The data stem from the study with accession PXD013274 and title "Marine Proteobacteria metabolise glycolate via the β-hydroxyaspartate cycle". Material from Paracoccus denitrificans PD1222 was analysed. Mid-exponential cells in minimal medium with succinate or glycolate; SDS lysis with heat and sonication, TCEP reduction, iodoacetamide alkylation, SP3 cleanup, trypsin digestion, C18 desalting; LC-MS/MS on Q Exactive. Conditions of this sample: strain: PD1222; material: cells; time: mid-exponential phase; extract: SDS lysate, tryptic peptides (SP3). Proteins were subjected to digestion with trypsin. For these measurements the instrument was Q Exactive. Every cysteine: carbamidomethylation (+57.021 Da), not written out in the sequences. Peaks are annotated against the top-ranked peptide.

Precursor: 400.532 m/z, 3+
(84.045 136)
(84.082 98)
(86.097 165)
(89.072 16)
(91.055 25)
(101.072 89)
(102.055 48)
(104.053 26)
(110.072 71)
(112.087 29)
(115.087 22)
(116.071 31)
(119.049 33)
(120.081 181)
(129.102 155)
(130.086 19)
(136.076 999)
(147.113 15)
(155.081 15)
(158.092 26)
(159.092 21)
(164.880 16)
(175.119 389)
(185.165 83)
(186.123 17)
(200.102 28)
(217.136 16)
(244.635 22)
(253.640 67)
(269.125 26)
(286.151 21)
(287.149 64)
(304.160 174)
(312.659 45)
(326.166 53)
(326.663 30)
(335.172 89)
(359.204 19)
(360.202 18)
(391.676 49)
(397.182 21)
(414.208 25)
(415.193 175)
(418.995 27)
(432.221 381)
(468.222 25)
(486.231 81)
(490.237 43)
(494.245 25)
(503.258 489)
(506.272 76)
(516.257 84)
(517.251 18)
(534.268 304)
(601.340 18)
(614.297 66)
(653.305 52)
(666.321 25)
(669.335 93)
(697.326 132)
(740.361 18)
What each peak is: 175.119 is y1 +R; 304.160 is y2 +E; 432.221 is y3 +Q; 503.258 is y4 +A; 666.321 is y5 +Y; 534.268 is b4; 697.326 is b5 +Y; 158.092 is y1-17; 286.151 is y2-18; 414.208 is y3-18; 415.193 is y3-17; 486.231 is y4-17; 287.149 is b2-17; 516.257 is b4-18; 506.272 is a4; 669.335 is a5; 200.102 is internal AQ; 84.045 is immonium E-18; 101.072 is immonium Q; 102.055 is immonium E; 112.087 is immonium R-17; 120.081 is immonium F; 136.076 is immonium Y
Candidate: FRETYAQER - 99%
Formula: C52H78N16O17
Matched intensity: 72%
Bonds covered: 5 of 8
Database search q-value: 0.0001
Species: Paracoccus denitrificans
Measured neutral mass: 1198.574 Da